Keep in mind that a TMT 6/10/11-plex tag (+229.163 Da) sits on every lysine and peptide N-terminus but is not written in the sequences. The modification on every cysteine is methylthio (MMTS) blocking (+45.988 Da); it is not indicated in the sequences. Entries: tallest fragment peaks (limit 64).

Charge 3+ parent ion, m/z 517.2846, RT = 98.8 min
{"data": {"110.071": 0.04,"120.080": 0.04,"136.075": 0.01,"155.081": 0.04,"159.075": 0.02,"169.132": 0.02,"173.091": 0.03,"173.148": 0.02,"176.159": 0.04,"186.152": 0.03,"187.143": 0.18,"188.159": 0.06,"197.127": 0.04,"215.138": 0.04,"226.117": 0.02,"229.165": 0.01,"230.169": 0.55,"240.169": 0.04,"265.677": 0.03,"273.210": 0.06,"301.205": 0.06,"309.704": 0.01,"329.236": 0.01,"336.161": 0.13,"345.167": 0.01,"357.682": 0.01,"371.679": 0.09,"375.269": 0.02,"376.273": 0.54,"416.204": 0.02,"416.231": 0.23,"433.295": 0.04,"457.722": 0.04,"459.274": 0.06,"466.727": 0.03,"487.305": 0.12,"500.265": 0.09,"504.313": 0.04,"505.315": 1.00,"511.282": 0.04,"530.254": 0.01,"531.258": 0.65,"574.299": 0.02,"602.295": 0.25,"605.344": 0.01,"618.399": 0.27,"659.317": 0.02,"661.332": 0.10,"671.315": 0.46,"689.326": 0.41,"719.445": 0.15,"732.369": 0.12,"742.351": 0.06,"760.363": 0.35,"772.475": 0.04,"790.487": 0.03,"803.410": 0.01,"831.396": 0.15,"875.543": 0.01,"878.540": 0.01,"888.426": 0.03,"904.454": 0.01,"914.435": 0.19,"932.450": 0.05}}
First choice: ADDASAATIEK (confidence 99%)
Modified residues: only the fixed ones
Molecular formula: C60[13C]8H114N14[15N]2O24
Precursor mass error: -5.2 ppm
Share of listed intensity explained: 86%
Cleavages seen: 10 of 10
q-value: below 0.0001
Observed mass: 1548.832 Da
Order taken from the database: none
Marked peaks:
505.315 y2
531.258 b3
230.169 tag ion
376.273 y1
671.315 b5-H2O
689.326 b5
760.363 b6
618.399 y3
602.295 b4
416.231 b2
914.435 b8-H2O
187.143 int. TI-CO
831.396 b7
719.445 y4
732.369 a6
487.305 y2-H2O
661.332 a5
301.205 b1
742.351 b6-H2O
273.210 a1
932.450 b8
197.127 int. TI-H2O
155.081 int. AT-H2O
215.138 int. TI
772.475 y5-H2O
511.282 parent-H2O+++
173.091 int. AT
790.487 y5
159.075 int. AS
574.299 a4
904.454 a8
309.704 y3++
803.410 a7

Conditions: Species in the dataset: Mus musculus and Rattus norvegicus. The protein sample was treated with trypsin for digestion. The instrument in this experiment was Q Exactive HF.